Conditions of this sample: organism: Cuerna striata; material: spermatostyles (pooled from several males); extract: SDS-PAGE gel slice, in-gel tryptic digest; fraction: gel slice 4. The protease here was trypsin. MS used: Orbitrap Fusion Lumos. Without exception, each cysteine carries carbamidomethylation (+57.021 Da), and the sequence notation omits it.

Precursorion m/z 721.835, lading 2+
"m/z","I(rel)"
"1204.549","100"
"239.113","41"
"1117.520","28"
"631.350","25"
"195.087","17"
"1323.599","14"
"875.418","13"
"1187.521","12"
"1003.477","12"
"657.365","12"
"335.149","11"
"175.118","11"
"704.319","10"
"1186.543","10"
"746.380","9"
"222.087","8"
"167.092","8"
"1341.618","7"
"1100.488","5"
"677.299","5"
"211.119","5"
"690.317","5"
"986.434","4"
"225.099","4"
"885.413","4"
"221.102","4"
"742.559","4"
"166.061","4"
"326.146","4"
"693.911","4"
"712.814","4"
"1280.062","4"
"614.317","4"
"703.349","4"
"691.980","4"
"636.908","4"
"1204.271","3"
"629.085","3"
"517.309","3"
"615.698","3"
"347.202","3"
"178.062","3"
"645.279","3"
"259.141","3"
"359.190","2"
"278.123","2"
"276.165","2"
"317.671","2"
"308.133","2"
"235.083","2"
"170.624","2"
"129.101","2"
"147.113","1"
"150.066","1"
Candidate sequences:
1) TNSHQEDNGLATR (0.99)
Modified residues: none | Molecular formula: C56H91N21O24 | Bonds covered: 9 of 12 | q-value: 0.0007 | Measured neutral mass: 1441.655 Da | Residues the ladder does not order: N2-H4, G9-L10
Identified fragments: 175.118 y1, 259.141 y2-NH3, 276.165 y2, 347.202 y3, 517.309 y5, 614.317 y6-NH3, 631.350 y6, 746.380 y7, 875.418 y8, 1003.477 y9, 1323.599 y12-H2O, 1341.618 y12